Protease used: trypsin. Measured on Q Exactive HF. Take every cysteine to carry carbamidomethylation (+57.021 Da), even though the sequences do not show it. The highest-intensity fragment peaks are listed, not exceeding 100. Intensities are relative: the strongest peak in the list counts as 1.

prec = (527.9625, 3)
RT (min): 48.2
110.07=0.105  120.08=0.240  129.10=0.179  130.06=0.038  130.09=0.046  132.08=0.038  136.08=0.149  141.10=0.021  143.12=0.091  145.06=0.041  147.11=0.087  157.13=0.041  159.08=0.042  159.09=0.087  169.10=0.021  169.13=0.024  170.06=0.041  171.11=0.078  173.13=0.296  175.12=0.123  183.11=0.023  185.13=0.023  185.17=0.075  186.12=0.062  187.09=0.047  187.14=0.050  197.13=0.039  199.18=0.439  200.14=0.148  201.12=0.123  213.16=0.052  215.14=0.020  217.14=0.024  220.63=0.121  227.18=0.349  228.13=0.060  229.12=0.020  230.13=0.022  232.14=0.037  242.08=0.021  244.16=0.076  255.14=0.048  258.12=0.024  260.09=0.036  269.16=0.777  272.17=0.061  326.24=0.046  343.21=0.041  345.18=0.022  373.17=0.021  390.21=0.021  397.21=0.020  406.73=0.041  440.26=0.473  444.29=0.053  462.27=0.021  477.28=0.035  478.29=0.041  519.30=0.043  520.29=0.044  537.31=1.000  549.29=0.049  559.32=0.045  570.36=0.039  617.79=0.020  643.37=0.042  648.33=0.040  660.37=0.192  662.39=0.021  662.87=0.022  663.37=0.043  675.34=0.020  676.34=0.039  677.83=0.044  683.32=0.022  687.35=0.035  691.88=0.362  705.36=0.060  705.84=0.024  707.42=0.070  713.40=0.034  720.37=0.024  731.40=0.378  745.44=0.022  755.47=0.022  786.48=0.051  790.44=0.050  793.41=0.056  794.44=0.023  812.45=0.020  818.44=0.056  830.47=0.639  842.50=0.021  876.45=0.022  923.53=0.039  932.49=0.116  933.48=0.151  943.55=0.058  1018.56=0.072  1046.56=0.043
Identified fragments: 175.12 y1 +R, 272.17 y2 +P, 343.21 y3 +A, 440.26 y4 +P, 220.63 y4++, 537.31 y5 +P, 269.16 y5++, 707.42 y7 +GI, 227.18 b2 +LL, 255.14 y2-NH3, 520.29 y5-NH3, 1018.56 y10-H2O, 199.18 a2, 141.10 int(PA-CO), 143.12 int(LG-CO), 159.08 int(TG), 169.10 int(PA), 171.11 int(LG), 187.14 int(LT-CO), 197.13 int(LT-H2O), 201.12 int(DL-CO), 215.14 int(LT), 229.12 int(DL), 120.08 immonium F
Top hit: LLGN[Deamidated]FDLTGIPPAPR
Certainty: 60%
Competing matches: LLGNFDLTGIPPAPR isolated at M+1 [35%]
Either deamidation, or the instrument picked a heavier isotope.
Observed mass: 1580.866 Da